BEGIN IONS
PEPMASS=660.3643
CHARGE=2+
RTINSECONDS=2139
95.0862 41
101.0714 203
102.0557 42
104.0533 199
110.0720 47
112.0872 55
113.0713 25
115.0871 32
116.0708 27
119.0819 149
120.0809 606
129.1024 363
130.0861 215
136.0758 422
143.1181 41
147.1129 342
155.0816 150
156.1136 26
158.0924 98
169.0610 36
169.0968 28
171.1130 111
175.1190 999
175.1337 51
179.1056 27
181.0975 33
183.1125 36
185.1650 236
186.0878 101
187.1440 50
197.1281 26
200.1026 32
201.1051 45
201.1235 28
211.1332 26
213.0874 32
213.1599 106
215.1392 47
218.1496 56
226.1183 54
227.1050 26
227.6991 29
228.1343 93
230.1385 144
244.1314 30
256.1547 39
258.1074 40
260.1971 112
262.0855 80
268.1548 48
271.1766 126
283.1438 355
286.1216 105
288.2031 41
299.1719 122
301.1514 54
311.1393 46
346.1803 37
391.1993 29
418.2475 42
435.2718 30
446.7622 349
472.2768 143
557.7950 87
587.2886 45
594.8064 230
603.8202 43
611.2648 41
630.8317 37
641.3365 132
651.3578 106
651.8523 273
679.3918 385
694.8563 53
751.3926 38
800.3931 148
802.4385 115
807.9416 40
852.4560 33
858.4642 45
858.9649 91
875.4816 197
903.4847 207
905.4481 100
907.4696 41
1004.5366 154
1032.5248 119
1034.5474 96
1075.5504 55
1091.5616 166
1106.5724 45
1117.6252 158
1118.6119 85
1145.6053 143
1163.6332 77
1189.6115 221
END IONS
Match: IGQEGRPFFLR (firm, 99%)
Mods: none
Theoretical neutral mass: 1318.7146 Da
Error: -0.4 ppm
Matched intensity: 43%
Backbone bonds with an ion: 9 of 10
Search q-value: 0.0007
Protein match: Uncharacterized protein (MXAN_6751, Q1CXK5)
Protein positions: 150-160
Species: Myxococcus xanthus
Order not shown by the fragments: P7-F8
Annotated peaks: 175.1190 y1; 120.0809 immonium F; 679.3918 y5; 446.7622 y7 2+; 651.8523 parent-NH3 2+; 1189.6115 y10-NH3; 101.0714 immonium Q; 875.4816 y7-NH3; 1004.5366 y8-NH3; 1145.6053 b10; 641.3365 b6; 271.1766 a3; 299.1719 b3; 1032.5248 b9; 171.1130 b2; 651.3578 parent-H2O 2+; 186.0878 internal GQ; 158.0924 y1-NH3; 112.0872 immonium R-NH3; 603.8202 y10 2+; 418.2475 y6 2+; 102.0557 immonium E; 288.2031 y2; 143.1181 a2; 258.1074 internal QE; 435.2718 y3

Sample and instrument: Sampled organism(s): Myxococcus xanthus DK 1622. Protein digestion was performed with trypsin. The mass spectrometer was Q Exactive.